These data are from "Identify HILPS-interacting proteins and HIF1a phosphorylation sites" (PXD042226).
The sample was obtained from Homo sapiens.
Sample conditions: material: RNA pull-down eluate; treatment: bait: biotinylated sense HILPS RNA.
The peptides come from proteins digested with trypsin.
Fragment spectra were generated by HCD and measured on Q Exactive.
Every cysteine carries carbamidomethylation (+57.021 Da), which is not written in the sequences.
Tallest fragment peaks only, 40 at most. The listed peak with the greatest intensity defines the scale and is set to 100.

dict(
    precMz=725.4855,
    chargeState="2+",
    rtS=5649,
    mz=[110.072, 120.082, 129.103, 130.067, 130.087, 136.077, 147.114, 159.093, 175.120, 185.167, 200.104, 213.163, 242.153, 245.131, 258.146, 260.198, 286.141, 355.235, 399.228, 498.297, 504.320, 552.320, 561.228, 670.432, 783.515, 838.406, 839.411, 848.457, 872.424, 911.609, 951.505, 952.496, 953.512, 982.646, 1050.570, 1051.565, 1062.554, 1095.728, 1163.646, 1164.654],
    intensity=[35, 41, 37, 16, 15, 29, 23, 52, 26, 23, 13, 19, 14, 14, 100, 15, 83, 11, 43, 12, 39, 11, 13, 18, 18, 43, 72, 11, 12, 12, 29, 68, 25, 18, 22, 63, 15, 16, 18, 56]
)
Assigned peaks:
m/z 175.120: y1
m/z 670.432: y6
m/z 783.515: y7
m/z 911.609: y8
m/z 982.646: y9
m/z 1095.728: y10
m/z 242.153: b3
m/z 355.235: b4
Possible peptides:
  GAIILAKLSIVPVR (confidence 90%)
Mods: none; Formula: C68H124N18O16; Monoisotopic mass: 1448.9443 Da; Explained intensity: 11%; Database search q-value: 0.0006; Protein match: Small ribosomal subunit protein uS5 (RPS2, P15880); Observed mass: 1448.956 Da; Residues the ladder does not order: G1-I3, S9-V13